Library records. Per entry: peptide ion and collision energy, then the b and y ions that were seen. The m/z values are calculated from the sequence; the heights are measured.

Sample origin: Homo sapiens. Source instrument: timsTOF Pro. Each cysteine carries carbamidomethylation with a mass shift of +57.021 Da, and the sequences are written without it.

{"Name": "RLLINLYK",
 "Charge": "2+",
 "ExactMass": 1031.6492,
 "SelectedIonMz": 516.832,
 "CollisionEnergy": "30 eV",
 "mzs": [270.192, 310.176, 383.277, 496.361, 537.303, 610.404, 650.387, 723.488, 763.471, 876.555, 886.551],
 "intensities": [239, 523, 218, 420, 131, 999, 148, 492, 106, 73, 54],
 "ion": ["b2", "y2", "b3", "b4", "y4", "b5", "y5", "b6", "y6", "y7", "b7"]}

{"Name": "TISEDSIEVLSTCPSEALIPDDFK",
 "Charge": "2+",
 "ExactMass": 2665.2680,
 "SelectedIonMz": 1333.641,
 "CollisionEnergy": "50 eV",
 "mzs": [524.235, 546.241, 621.288, 633.273, 734.372, 974.468, 1087.552, 1134.568, 1231.620],
 "intensities": [343, 458, 999, 313, 84, 397, 336, 397, 275],
 "ion": ["y4", "b5", "y5", "b6", "y6", "b9", "b10", "y10", "y11"]}

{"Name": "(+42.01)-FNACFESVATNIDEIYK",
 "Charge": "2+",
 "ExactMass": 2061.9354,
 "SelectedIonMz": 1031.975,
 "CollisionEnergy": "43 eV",
 "mzs": [304.129, 310.176, 375.166, 535.197, 552.303, 667.330, 682.265, 780.414, 811.308, 894.457, 898.340, 995.504, 997.408, 1066.542, 1165.610, 1252.642, 1381.685, 1528.753, 1688.784],
 "intensities": [272, 511, 999, 863, 965, 783, 522, 329, 329, 760, 125, 114, 375, 511, 114, 556, 136, 295, 454],
 "ion": ["b2", "y2", "b3", "b4", "y4", "y5", "b5", "y6", "b6", "y7", "b7", "y8", "b8", "y9", "y10", "y11", "y12", "y13", "y14"]}

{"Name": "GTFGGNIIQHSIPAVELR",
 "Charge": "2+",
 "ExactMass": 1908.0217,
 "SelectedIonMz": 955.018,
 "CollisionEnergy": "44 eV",
 "mzs": [516.314, 647.315, 684.404, 760.399, 797.488, 884.520, 888.457, 1021.579, 1025.516, 1112.548, 1149.637, 1492.791, 1603.891],
 "intensities": [730, 500, 833, 525, 589, 884, 525, 704, 359, 999, 615, 781, 487],
 "ion": ["y4", "b7", "y6", "b8", "y7", "y8", "b9", "y9", "b10", "b11", "y10", "b15", "y15"]}